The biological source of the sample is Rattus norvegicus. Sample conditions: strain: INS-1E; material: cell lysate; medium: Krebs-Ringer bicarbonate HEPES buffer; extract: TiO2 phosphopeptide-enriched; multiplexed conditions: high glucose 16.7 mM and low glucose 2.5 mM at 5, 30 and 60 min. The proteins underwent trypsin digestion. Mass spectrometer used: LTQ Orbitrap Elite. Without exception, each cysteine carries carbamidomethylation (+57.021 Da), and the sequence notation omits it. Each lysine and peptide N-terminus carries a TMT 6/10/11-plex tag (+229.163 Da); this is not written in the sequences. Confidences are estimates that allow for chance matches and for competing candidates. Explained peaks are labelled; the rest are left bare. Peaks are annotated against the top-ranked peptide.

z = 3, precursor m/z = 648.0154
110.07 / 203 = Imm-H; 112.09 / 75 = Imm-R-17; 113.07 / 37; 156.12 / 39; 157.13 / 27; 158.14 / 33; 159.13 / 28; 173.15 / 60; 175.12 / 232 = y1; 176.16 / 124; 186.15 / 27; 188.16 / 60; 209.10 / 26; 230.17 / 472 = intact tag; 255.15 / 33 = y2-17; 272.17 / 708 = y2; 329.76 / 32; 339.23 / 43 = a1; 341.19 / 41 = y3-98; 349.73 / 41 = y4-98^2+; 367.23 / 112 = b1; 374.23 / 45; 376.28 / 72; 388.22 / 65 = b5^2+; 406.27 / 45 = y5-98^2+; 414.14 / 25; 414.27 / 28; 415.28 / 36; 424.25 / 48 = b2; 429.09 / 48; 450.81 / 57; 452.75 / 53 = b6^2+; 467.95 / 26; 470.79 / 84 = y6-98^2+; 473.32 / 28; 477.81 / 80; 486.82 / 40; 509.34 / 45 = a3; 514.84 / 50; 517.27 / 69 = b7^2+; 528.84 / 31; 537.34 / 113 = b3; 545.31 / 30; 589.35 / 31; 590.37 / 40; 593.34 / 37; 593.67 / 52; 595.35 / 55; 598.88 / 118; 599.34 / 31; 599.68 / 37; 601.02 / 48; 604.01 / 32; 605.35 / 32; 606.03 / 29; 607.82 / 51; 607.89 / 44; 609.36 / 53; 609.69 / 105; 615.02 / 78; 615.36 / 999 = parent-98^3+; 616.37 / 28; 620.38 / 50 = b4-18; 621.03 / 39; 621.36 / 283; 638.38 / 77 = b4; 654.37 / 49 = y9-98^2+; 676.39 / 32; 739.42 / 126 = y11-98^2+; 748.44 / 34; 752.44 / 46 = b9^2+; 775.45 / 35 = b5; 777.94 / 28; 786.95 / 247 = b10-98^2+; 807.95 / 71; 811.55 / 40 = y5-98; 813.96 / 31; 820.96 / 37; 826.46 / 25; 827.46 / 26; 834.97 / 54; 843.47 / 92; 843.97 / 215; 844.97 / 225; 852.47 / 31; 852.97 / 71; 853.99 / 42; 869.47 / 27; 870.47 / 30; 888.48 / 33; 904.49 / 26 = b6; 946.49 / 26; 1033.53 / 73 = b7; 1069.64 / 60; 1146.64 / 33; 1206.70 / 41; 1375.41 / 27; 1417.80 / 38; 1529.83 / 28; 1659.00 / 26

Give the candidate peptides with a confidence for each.
1) HGLTHEELKS[Phospho]PR - very high

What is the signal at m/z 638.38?
The peak at m/z 638.38 is the ion b4, which here means the first 4 residues (HGLT), charge 1+.

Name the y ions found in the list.
y1 and y2.

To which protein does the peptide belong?
Thyroid hormone receptor-associated protein 3 (Thrap3, Q5M7V8), residues 686 to 697; number of other genes with the same peptide: 1.

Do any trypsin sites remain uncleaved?
missed=1; after K9.